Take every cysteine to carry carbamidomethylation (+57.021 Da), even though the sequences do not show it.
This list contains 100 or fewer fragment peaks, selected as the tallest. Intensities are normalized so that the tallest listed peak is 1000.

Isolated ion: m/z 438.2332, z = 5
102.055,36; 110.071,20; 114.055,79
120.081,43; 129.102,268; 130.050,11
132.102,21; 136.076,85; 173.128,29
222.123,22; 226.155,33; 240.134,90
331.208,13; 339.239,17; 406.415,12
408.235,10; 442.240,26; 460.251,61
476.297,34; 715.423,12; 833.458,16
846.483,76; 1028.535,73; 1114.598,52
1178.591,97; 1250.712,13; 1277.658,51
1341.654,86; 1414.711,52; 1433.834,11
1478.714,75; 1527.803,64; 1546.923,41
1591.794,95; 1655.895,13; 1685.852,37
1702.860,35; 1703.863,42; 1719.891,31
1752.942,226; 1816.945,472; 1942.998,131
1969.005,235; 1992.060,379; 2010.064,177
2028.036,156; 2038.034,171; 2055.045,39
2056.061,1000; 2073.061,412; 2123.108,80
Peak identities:
102.055  E immonium
110.071  H immonium
114.055  b1
132.102  y1
136.076  Y immonium
226.155  int. KP
339.239  int. PKL
476.297  int. PKLH
846.483  b7
1114.598  y10-64
1178.591  y10
1277.658  y11-64
1341.654  y11
1414.711  y12-64
1478.714  y12
1527.803  y13-64
1591.794  y13
1655.895  y14-64
1702.860  y14-17
1703.863  y14-17 M+1
1719.891  y14
1752.942  y15-64
1816.945  y15
1969.005  b16
2038.034  b17-18
ID: [+42.0106]-AEKPKLHYSNIRGRM[+15.9949]ESI
Est. probability: 0.99
Elemental formula: C94H155N29O29S
Explained intensity: 41%
Backbone bonds with an ion: 9 of 17
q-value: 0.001

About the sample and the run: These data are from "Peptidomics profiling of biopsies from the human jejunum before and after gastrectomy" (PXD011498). The sample material stems from Homo sapiens. Sample details: material: jejunum biopsy tissue; extract: peptides, guanidine HCl homogenate, acetonitrile precipitation, HLB solid phase extraction, reduced and alkylated. Protease digestion: not performed. Instrument used: Q Exactive.